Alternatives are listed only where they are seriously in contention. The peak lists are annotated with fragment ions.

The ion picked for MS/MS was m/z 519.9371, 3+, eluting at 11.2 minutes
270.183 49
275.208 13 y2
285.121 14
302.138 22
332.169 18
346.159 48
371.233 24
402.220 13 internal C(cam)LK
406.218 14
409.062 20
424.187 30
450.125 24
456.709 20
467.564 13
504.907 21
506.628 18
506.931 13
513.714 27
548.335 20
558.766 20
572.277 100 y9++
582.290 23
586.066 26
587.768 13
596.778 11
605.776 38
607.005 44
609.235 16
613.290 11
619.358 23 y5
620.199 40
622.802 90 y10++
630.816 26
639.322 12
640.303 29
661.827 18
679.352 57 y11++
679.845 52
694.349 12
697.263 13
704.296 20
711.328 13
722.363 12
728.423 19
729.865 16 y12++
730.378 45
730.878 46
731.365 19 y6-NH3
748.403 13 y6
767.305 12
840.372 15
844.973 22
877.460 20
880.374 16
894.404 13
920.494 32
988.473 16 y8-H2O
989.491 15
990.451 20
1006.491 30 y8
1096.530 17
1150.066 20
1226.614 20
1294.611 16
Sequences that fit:
#1 VTLTHEEEAC(cam)LKK [99%]
Modified residues: carbamidomethylation on C10 | Calculated mass: 1556.7868 Da | Bonds covered: 8 of 12 | Taxon: Ovis aries | Measured neutral mass: 1556.789 Da

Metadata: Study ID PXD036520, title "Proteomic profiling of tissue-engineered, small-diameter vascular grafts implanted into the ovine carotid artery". The sample derives from Ovis aries. Cleavage enzyme: trypsin. Spectra from timsTOF Pro.